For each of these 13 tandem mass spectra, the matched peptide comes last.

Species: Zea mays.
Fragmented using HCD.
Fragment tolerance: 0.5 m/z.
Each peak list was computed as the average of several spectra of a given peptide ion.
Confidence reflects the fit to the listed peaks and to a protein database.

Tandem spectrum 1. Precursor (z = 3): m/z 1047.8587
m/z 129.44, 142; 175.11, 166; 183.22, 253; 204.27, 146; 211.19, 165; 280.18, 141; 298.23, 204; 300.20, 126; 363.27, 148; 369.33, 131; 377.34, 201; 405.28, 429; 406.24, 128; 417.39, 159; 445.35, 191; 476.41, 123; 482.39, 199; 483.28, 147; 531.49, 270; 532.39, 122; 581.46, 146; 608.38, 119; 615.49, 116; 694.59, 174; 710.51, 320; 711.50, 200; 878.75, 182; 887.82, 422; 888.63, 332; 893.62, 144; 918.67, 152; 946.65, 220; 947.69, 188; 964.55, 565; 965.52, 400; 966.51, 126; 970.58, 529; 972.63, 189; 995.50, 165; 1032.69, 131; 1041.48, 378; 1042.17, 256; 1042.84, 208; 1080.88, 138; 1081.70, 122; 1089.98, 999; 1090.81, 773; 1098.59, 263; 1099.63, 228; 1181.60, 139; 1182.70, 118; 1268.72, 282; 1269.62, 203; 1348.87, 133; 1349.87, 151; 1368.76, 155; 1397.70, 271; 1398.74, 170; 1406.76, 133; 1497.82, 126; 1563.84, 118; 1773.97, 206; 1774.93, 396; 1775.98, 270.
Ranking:
1) SPLFYGGGGGAPPPIPLGTGSYGAPYPHLGMR (fairly high)
Mods: none | Molecular formula: C146H213N37O39S
Assigned peaks:
| m/z | ion |
|---|---|
| 1089.98 | y21++ |
| 964.55 | b11 |
| 970.58 | y8 |
| 887.82 | y17++ |
| 965.52 | b11 isotope |
| 1041.48 | y9 or y20++ |
| 710.51 | y6 |
| 531.49 | b12++ |
| 1098.59 | y10 |
| 1099.63 | y10 isotope |
| 1773.97 | y17 |
| 298.23 | b3 |
| 445.35 | b4 |
| 878.75 | y17-H2O++ |
| 694.59 | y20+++ or y13-H2O++ |
| 175.11 | y1 |
| 1368.76 | b15 |
| 363.27 | y3 |
| 893.62 | b10 |
| 280.18 | b3-H2O |
| 1080.88 | y21-H2O++ |
| 1348.87 | y12 |
| 476.41 | y4 |
| 608.38 | b5 |
| 1563.84 | y15 |

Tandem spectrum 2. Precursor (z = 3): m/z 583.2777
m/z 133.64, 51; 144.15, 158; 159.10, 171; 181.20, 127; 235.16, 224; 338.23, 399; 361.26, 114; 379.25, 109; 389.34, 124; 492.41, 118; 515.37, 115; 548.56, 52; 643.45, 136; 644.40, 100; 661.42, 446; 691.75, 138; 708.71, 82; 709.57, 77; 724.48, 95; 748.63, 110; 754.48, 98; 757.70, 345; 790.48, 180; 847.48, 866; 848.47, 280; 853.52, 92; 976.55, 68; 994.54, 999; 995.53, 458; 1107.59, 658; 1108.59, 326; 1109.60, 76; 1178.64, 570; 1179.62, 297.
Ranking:
1) SFPTHAIFGEENGWR (high)
Mods: none | Molecular formula: C80H110N22O23
Assigned peaks:
| m/z | ion |
|---|---|
| 994.54 | y8 |
| 847.48 | y7 |
| 1107.59 | y9 |
| 1178.64 | y10 |
| 995.53 | y8 isotope |
| 661.42 | y5 |
| 757.70 | y13++ |
| 1108.59 | y9 isotope |
| 1179.62 | y10 isotope |
| 848.47 | y7 isotope |
| 235.16 | b2 |
| 790.48 | y6 |
| 159.10 | immonium W |
| 643.45 | y5-H2O |
| 181.20 | y2++ |
| 515.37 | y4-NH3 |
| 361.26 | y2 |
| 748.63 | y13-H2O++ |
| 754.48 | b7 |
| 708.71 | y12++ |
| 976.55 | y8-H2O |

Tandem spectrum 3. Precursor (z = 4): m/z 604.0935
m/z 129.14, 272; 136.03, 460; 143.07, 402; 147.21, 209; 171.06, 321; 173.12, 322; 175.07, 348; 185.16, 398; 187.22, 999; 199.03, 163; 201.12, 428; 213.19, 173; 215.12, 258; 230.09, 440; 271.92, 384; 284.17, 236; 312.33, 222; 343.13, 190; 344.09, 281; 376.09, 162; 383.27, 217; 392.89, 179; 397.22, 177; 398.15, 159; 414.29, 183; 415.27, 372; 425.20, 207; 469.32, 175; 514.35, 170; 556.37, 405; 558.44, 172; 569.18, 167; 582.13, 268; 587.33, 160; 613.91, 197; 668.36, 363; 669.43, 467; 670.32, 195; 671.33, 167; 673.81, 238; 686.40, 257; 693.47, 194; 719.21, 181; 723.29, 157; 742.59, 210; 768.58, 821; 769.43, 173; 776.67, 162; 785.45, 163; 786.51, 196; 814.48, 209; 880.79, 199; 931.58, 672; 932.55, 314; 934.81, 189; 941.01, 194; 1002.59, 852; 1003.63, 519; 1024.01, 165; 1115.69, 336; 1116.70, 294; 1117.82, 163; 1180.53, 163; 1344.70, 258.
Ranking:
1) TLEAVTAVLAVTQ(deam)LAYVLMLHR (high)
Mods: deamidation on Q13 | Molecular formula: C110H185N27O31S
Assigned peaks:
| m/z | ion |
|---|---|
| 187.22 | a2 |
| 1002.59 | y8 |
| 768.58 | y6 |
| 931.58 | y7 |
| 1003.63 | y8 isotope |
| 669.43 | y5 |
| 136.03 | immonium Y |
| 556.37 | y4 |
| 415.27 | b4 |
| 668.36 | b7-H2O |
| 175.07 | y1 |
| 1115.69 | y9 |
| 932.55 | y7 isotope |
| 1116.70 | y9 isotope |
| 215.12 | b2 |
| 686.40 | b7 |
| 673.81 | y11++ |
| 312.33 | y2 |
| 425.20 | y3 |
| 670.32 | y5 isotope |
| 397.22 | b4-H2O |
| 769.43 | y6 isotope |
| 213.19 | y3++ |
| 558.44 | y9++ |
| 514.35 | b5 |
| 785.45 | b8 |
| 723.29 | y12++ |

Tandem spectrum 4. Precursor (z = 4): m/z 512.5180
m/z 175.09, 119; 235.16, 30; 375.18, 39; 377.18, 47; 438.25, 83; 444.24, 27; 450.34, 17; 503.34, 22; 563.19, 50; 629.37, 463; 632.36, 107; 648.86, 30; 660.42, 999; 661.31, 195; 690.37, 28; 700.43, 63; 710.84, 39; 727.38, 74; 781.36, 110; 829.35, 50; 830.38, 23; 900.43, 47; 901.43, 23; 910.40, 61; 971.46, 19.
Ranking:
1) RPVLYVGGGC(cam)AASGEELRR (fairly high)
Mods: carbamidomethylation on C10 | Molecular formula: C86H143N29O27S | Source protein: Acetolactate synthase 1, chloroplastic (ALS1, Q41768) | Protein positions: 269-287
Assigned peaks:
| m/z | ion |
|---|---|
| 660.42 | y13++ |
| 629.37 | b5 |
| 175.09 | y1 |
| 438.25 | a4 |
| 700.43 | a6 |
| 829.35 | y7-NH3 |
| 900.43 | y8-NH3 |
| 444.24 | y3 |
| 901.43 | y8-NH3 isotope |
| 830.38 | y7-NH3 isotope |

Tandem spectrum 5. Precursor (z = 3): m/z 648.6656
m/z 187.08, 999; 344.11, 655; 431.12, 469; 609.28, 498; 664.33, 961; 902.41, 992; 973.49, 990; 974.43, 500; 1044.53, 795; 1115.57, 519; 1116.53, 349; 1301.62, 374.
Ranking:
1) SVDEVLDAAAAGVHYSALR (fairly high)
Mods: none | Molecular formula: C84H134N24O29
Assigned peaks:
| m/z | ion |
|---|---|
| 187.08 | b2 |
| 902.41 | y8 |
| 973.49 | y9 |
| 1044.53 | y10 |
| 1115.57 | y11 |
| 974.43 | y9 isotope |
| 609.28 | y5 |
| 431.12 | b4 |
| 1301.62 | y13 |
| 1116.53 | y11 isotope |

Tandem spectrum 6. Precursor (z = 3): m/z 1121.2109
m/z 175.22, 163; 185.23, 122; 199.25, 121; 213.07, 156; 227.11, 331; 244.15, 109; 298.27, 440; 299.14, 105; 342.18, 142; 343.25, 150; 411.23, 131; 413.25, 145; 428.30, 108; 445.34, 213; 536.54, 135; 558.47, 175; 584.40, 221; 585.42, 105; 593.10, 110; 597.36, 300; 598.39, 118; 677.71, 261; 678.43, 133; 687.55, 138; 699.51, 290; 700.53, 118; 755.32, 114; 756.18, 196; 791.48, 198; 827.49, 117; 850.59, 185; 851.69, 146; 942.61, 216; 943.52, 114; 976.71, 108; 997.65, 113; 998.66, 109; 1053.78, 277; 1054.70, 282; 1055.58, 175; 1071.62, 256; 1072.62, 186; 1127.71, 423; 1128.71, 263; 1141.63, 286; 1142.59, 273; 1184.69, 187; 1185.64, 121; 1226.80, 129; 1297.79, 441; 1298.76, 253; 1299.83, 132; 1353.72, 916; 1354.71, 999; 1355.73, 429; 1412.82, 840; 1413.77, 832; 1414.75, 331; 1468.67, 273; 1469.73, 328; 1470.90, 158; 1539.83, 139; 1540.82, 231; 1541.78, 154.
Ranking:
1) RSVAGIDQDELLDPEALADPDSGFYEINGVR (high)
Mods: none | Molecular formula: C145H225N39O53
Assigned peaks:
| m/z | ion |
|---|---|
| 1353.72 | y12 |
| 1412.82 | b13 |
| 1413.77 | b13 isotope |
| 1297.79 | b12 |
| 699.51 | b7 |
| 1141.63 | y10 |
| 1054.70 | y9 |
| 1053.78 | b20++ |
| 1468.67 | y13 |
| 677.71 | y12++ |
| 1071.62 | b10 |
| 1298.76 | b12 isotope |
| 584.40 | b6 |
| 942.61 | b9 |
| 445.34 | y4 |
| 1184.69 | b11 |
| 1072.62 | b10 isotope |
| 850.59 | y7 |
| 558.47 | y5 |
| 1055.58 | y9 isotope |
| 175.22 | y1 |
| 343.25 | b3 |
| 1539.83 | y14 |
| 687.55 | y6 |
| 536.54 | b10++ |
| 1185.64 | b11 isotope |
| 700.53 | b7 isotope |
| 827.49 | b8 |
| 943.52 | b9 isotope |
| 997.65 | y8 |
| 593.10 | b11++ |
| 244.15 | b2 |
| 428.30 | y4-NH3 |
| 585.42 | b6 isotope |

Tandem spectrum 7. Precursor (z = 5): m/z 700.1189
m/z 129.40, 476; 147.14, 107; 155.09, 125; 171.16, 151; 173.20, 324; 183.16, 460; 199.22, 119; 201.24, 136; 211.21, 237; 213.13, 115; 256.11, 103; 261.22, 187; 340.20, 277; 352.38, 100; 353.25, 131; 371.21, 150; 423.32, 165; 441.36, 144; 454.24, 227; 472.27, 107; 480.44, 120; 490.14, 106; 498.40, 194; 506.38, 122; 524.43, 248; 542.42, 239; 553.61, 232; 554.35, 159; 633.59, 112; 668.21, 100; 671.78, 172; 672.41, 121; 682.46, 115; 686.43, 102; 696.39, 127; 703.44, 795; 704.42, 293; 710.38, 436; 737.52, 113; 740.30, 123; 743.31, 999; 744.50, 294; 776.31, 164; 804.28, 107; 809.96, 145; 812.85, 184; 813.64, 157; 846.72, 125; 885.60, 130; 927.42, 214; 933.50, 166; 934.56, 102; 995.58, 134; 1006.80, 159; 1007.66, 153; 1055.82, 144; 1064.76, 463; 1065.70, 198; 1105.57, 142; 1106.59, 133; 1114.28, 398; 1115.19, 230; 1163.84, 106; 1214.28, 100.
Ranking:
1) SAPIETTPGSETVVDDC(cam)IHHEDTSSKPSEENK (fairly high)
Mods: carbamidomethylation on C17 | Molecular formula: C143H226N40O60S
Assigned peaks:
| m/z | ion |
|---|---|
| 743.31 | y19+++ |
| 703.44 | y6 |
| 1064.76 | y18++ |
| 710.38 | y18+++ |
| 1114.28 | y19++ |
| 704.42 | y6 isotope |
| 498.40 | b5 |
| 261.22 | y2 |
| 933.50 | y25+++ |
| 776.31 | y20+++ |
| 809.96 | y21+++ |
| 682.46 | b7-H2O |
| 633.59 | y16+++ |
| 147.14 | y1 |
| 1163.84 | y20++ |
| 256.11 | b3 |
| 686.43 | y6-NH3 |
| 1214.28 | y21++ |

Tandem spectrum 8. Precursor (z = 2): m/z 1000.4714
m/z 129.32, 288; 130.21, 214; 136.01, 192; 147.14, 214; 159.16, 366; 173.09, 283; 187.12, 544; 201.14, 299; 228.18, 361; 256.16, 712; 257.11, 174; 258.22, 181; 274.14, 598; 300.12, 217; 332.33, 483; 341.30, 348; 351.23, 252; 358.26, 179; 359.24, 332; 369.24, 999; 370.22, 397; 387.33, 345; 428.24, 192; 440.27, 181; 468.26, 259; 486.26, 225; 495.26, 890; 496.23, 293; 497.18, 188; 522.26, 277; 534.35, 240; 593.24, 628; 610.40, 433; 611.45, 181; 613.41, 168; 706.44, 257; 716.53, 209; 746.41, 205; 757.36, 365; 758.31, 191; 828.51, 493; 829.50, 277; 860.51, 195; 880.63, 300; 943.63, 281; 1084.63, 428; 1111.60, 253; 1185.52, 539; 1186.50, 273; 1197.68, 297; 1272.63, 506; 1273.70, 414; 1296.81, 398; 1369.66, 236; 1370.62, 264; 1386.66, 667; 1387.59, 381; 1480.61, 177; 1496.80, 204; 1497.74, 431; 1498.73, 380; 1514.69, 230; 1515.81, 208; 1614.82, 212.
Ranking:
1) SVSLVQNSGQGDAFDYGQK (high)
Mods: none | Molecular formula: C85H130N24O32
Assigned peaks:
| m/z | ion |
|---|---|
| 369.24 | b4-H2O |
| 495.26 | y4 |
| 256.16 | b3-H2O |
| 1386.66 | y13 |
| 593.24 | y11++ or y5-NH3 |
| 274.14 | b3 |
| 187.12 | b2 |
| 1185.52 | y11 |
| 1272.63 | y12 |
| 828.51 | y7 |
| 332.33 | y3 |
| 610.40 | y5 |
| 1273.70 | y12 isotope |
| 1387.59 | y13 isotope |
| 159.16 | a2 |
| 757.36 | y6 |
| 387.33 | b4 |
| 359.24 | a4 |
| 496.23 | y4 isotope |
| 943.63 | y8 |
| 829.50 | y7 isotope |
| 1186.50 | y11 isotope |
| 468.26 | b5-H2O |
| 1111.60 | y10-NH3 |
| 1369.66 | y13-NH3 |
| 1514.69 | y14 |
| 486.26 | b5 |
| 147.14 | y1 |
| 1515.81 | y14 isotope |
| 136.01 | immonium Y |
| 758.31 | y6 isotope |
| 258.22 | y2-NH3 |
| 611.45 | y5 isotope |

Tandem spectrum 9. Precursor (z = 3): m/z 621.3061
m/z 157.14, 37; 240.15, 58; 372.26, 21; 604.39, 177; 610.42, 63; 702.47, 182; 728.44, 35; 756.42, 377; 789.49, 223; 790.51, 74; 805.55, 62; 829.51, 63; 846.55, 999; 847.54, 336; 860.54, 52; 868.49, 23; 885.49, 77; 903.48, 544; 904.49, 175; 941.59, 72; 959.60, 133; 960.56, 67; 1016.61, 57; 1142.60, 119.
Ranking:
1) SASHASSQFLGSVIEEGR (fairly high)
Mods: none | Molecular formula: C78H124N24O29
Assigned peaks:
| m/z | ion |
|---|---|
| 846.55 | y8 |
| 903.48 | b9 |
| 756.42 | b8 |
| 847.54 | y8 isotope |
| 789.49 | y7 |
| 702.47 | y6 |
| 904.49 | b9 isotope |
| 959.60 | y9 |
| 1142.60 | b12-H2O |
| 885.49 | b9-H2O |
| 790.51 | y7 isotope |
| 941.59 | y9-H2O |
| 960.56 | y9 isotope |
| 829.51 | y8-NH3 |
| 610.42 | b7-H2O |
| 1016.61 | b10 |
| 157.14 | y1-H2O |
| 728.44 | a8 |

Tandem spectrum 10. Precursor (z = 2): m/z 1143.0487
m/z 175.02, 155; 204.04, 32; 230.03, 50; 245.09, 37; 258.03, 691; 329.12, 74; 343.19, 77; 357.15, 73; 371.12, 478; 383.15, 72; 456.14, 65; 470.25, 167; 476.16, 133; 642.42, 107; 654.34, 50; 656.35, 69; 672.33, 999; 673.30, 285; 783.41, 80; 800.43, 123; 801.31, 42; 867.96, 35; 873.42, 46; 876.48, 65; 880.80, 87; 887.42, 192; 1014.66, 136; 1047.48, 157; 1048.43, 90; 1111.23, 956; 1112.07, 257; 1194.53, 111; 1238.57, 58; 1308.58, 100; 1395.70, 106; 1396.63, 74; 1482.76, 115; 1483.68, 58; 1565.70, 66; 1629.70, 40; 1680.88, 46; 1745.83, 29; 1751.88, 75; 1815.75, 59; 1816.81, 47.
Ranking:
1) SGILVADM(ox)SSNFC(cam)SKPVDVSR (high)
Mods: oxidation on M8 and carbamidomethylation on C13 | Molecular formula: C95H157N27O34S2
Assigned peaks:
| m/z | ion |
|---|---|
| 672.33 | y6 |
| 258.03 | b3 |
| 371.12 | b4 |
| 673.30 | y6 isotope |
| 887.42 | y8 |
| 470.25 | b5 |
| 1047.48 | y9 |
| 175.02 | y1 |
| 1014.66 | y18++ |
| 476.16 | y4 |
| 800.43 | y7 |
| 1482.76 | y13 |
| 1194.53 | y10 |
| 1395.70 | y12 |
| 1308.58 | y11 |
| 1048.43 | y9 isotope |
| 783.41 | y7-NH3 |
| 1396.63 | y12 isotope |
| 656.35 | b7 |
| 1815.75 | y16 |
| 1238.57 | b12 |
| 1483.68 | y13 isotope |
| 230.03 | a3 |
| 654.34 | y6-H2O |
| 1816.81 | y16 isotope |
| 801.31 | y7 isotope |
| 1629.70 | y14 |
| 245.09 | y2-NH3 |

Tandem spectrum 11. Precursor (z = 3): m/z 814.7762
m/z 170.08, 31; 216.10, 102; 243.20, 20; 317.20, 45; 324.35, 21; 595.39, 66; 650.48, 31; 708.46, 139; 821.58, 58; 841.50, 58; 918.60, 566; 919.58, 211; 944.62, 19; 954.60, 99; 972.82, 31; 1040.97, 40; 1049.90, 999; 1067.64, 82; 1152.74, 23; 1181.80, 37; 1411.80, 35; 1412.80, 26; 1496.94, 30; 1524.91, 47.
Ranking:
1) SAGEPGGGGRPYVLLLPIIEGSFR (fairly high)
Mods: none | Molecular formula: C111H176N30O32
Assigned peaks:
| m/z | ion |
|---|---|
| 1049.90 | y20++ |
| 918.60 | y8 |
| 919.58 | y8 isotope |
| 708.46 | y6 |
| 216.10 | b3 |
| 595.39 | y5 |
| 821.58 | y7 |
| 1524.91 | b16 |
| 317.20 | a4 |
| 1411.80 | b15 |
| 972.82 | y18++ |
| 1496.94 | a16 |
| 1412.80 | b15 isotope |

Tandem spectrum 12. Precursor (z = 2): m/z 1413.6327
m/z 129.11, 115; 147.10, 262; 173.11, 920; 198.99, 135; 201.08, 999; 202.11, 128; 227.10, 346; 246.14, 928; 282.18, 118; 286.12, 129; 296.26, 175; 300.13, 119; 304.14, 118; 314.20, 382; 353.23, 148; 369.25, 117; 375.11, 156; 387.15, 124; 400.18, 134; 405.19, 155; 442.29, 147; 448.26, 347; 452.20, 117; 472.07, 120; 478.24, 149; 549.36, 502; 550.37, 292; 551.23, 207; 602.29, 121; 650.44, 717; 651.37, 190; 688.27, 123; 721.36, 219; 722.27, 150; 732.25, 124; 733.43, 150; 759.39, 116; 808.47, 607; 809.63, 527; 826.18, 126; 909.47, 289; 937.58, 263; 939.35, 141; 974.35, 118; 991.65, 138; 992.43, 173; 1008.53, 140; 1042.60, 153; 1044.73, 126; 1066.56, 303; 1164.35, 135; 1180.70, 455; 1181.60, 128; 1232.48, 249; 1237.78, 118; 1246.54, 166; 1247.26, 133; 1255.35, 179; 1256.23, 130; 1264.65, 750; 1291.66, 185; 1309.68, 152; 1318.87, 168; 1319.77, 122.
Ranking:
1) TVVPESSSNM(ox)NQDLQNEESATTSDVK (fairly high)
Mods: oxidation on M10 | Molecular formula: C112H184N32O51S
Assigned peaks:
| m/z | ion |
|---|---|
| 201.08 | b2 |
| 246.14 | y2 |
| 173.11 | a2 |
| 650.44 | y6 |
| 808.47 | y8 |
| 549.36 | y5 |
| 1180.70 | y11 |
| 448.26 | y4 |
| 1066.56 | y10 |
| 937.58 | y9 |
| 147.10 | y1 |
| 721.36 | y7 |
| 651.37 | y6 isotope |
| 1291.66 | y12-NH3 |
| 1181.60 | y11 isotope |
| 300.13 | b3 |
| 282.18 | b3-H2O |
| 369.25 | a4 |
| 759.39 | a8 |
| 129.11 | y1-H2O |

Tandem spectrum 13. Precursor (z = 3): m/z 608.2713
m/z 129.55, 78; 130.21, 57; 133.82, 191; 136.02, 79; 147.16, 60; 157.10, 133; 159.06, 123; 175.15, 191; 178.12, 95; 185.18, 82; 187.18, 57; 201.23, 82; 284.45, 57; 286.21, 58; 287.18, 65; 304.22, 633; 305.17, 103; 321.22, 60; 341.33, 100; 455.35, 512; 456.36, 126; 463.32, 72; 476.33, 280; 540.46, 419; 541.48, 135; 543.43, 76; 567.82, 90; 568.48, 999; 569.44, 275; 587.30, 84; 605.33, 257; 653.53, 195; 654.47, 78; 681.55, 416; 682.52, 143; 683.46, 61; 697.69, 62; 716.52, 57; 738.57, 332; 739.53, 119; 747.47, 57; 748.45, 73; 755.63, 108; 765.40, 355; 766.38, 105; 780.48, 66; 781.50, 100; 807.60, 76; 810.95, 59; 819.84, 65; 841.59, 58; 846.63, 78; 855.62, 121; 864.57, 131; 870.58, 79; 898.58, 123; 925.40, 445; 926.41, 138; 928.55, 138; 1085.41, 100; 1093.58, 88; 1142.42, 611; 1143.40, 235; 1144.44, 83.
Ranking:
1) RLANLLGC(cam)C(cam)C(cam)EGDER (high)
Mods: carbamidomethylation on C8, carbamidomethylation on C9 and carbamidomethylation on C10 | Molecular formula: C70H119N25O26S3
Assigned peaks:
| m/z | ion |
|---|---|
| 568.48 | b5 |
| 304.22 | y2 |
| 1142.42 | y9 |
| 455.35 | b4 |
| 925.40 | y7 |
| 540.46 | a5 |
| 681.55 | b6 |
| 765.40 | y6 |
| 738.57 | b7 |
| 476.33 | y4 |
| 569.44 | b5 isotope |
| 605.33 | y5 |
| 1143.40 | y9 isotope |
| 653.53 | a6 |
| 175.15 | y1 |
| 682.52 | b6 isotope |
| 926.41 | y7 isotope |
| 157.10 | y1-H2O |
| 456.36 | b4 isotope |
| 898.58 | b8 |
| 739.53 | b7 isotope |
| 766.38 | y6 isotope |
| 1085.41 | y8 |
| 341.33 | b3 |
| 587.30 | y5-H2O |
| 543.43 | y8++ |
| 463.32 | y7++ |
| 287.18 | y2-NH3 |
| 286.21 | y2-H2O |